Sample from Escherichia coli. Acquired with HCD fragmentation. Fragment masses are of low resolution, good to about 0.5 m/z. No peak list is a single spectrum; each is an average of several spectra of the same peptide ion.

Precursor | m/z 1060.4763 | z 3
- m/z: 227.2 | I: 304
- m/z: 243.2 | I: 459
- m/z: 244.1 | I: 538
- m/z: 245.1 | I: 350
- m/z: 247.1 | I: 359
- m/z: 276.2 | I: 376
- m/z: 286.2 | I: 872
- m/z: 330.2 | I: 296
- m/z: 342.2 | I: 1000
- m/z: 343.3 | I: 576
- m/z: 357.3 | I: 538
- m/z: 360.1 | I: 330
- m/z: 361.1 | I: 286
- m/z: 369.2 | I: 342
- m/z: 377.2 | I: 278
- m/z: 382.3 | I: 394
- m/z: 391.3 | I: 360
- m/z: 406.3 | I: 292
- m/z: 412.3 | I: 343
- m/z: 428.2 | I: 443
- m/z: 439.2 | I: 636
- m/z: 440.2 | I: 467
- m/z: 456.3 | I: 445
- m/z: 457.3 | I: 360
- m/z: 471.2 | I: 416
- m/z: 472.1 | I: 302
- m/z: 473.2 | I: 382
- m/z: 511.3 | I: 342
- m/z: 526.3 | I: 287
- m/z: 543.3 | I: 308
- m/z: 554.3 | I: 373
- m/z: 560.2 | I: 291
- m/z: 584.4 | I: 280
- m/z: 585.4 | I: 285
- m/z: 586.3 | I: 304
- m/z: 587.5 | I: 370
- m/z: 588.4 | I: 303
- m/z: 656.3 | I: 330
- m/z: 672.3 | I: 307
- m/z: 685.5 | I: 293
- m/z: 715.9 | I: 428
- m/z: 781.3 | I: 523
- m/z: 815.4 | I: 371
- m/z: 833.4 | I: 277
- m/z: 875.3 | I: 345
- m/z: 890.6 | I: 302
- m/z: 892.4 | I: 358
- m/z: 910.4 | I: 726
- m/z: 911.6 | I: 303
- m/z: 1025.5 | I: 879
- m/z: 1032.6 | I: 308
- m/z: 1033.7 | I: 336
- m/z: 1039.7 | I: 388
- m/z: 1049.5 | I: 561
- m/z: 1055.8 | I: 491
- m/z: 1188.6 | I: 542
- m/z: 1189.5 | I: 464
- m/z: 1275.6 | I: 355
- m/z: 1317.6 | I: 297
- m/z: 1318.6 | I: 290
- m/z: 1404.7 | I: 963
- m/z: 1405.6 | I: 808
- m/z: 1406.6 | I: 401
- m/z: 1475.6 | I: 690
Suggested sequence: INMSNLC(+57.02)SEILQVN(+0.98)SASEYDENLDYTR
Confidence in the match: strong, 95%
Modified residues: carbamidomethylation on C7 and deamidation on N14 | Theoretical neutral mass: 3178.4071 Da | Share of listed intensity explained: 36% | Backbone bonds with an ion: 14 of 26 | From protein: Ribonucleoside-diphosphate reductase 2 subunit alpha (nrdE, P39452) | Position in protein: 382-408 | Organism: Escherichia coli | Residues the ladder does not order: I1-N5, L6-C7, S8-E9, Q12-S15, N22-L23, T26-R27
Annotated peaks:
276.2 → y2
428.2 → b4-H2O
439.2 → y3
554.3 → y4
560.2 → b5
781.3 → y6
833.4 → b7
910.4 → y7
911.6 → y7 iso1
1025.5 → y8
1049.5 → b9
1188.6 → y9
1189.5 → y9 iso1
1275.6 → b11
1317.6 → y10
1318.6 → y10 iso1
1404.7 → y11
1405.6 → y11 iso1
1475.6 → y12